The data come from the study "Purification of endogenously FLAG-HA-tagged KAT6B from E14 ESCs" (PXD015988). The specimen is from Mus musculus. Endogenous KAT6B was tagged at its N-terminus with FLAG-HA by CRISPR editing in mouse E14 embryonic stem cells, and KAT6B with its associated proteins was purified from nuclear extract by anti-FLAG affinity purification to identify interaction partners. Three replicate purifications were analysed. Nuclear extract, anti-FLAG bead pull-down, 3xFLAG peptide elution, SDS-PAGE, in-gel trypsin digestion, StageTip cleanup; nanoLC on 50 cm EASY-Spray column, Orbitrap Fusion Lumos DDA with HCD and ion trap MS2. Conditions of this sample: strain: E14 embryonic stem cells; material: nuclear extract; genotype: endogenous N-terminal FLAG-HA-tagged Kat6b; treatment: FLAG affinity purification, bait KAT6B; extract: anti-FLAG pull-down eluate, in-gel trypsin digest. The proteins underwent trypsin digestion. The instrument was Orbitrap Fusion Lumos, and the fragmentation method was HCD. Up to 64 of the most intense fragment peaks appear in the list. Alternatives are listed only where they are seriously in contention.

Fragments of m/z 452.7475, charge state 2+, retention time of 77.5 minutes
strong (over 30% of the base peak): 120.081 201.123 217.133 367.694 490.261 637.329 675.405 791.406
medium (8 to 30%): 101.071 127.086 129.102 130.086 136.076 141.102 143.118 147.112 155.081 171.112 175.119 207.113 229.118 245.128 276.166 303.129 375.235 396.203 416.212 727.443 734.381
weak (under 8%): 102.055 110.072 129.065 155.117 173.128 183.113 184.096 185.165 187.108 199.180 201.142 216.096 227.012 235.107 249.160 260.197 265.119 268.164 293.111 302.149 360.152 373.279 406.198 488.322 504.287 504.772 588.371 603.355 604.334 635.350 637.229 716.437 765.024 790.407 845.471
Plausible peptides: {"LGPFDVTR": 0.99}
Modified residues: none | Molecular formula: C41H65N11O12 | Bonds covered: 7 of 7 | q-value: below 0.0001 | Protein's organism: Mus musculus | Precursor neutral mass: 903.480 Da | Stretches of unproven order: none
Identified fragments: y(1) 175.12, y(2) 276.17, y(3) 375.24, y(4) 490.26, y(5) 637.33, y(6) 734.38, y(6)²⁺ 367.69, y(7) 791.41, y(7)²⁺ 396.20, b(2) 171.11, b(3) 268.16, a(2) 143.12, int. GP-CO 127.09, int. GP 155.08, int. VT-CO 173.13, int. VT-H2O 183.11, int. VT 201.12, int. PF-CO 217.13, int. PF 245.13, int. GPF 302.15, int. PFD 360.15, immonium F 120.08